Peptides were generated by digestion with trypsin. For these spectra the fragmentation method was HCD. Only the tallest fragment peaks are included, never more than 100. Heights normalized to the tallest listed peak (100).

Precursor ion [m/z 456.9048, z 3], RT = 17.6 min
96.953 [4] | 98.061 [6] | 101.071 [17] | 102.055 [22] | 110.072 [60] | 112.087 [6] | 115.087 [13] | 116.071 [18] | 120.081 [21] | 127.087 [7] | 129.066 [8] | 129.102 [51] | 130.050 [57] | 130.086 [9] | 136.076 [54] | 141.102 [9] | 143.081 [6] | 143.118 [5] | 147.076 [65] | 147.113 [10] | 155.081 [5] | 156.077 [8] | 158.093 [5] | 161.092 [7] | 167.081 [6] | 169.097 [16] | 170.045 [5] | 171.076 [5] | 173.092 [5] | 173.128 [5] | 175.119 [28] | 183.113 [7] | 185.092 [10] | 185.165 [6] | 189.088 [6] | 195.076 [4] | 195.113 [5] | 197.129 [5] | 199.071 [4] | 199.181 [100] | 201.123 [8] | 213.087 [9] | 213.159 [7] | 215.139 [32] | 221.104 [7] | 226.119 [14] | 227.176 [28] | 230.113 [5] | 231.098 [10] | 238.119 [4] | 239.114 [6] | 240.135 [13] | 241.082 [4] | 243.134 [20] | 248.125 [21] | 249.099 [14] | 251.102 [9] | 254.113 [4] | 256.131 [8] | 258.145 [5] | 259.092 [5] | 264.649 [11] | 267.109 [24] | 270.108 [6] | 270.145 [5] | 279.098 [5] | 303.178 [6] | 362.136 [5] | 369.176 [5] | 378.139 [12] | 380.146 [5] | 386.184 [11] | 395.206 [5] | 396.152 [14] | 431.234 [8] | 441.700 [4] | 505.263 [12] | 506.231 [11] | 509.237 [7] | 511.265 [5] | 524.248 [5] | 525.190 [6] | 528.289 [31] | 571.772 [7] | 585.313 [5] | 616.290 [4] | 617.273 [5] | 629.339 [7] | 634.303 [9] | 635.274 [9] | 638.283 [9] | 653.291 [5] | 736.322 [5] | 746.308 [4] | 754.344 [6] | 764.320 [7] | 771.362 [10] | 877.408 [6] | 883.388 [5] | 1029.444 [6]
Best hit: ILLEEHEKETQ - 99%
Monoisotopic mass: 1367.6933 Da
Error: -0.5 ppm
Matched intensity: 42%
Backbone bonds with an ion: 7 of 10
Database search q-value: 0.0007
Precursor neutral mass: 1367.693 Da
Peptide ends: one end was not made by the enzyme
Residues whose order the peaks leave open: K8-E9
Annotated peaks: immonium Q at 101.071; immonium E at 102.055; immonium H at 110.072; y1-H2O at 129.066; y1-NH3 at 130.050; y1 at 147.076; a2 at 199.181; b2 at 227.176; y2-H2O at 230.113; y2-NH3 at 231.098; y2 at 248.125; internal EEH-H2O at 378.139; y6²⁺ at 386.184; internal HEK at 395.206; internal EEH at 396.152; y7-H2O²⁺ at 441.700; y4 at 505.263; internal LEEH at 509.237; internal EHEK at 524.248; internal EEHE at 525.190; y9²⁺ at 571.772; y5-H2O at 616.290; y5-NH3 at 617.273; y5 at 634.303; y6-NH3 at 754.344; y6 at 771.362; y7-NH3 at 883.388; y8 at 1029.444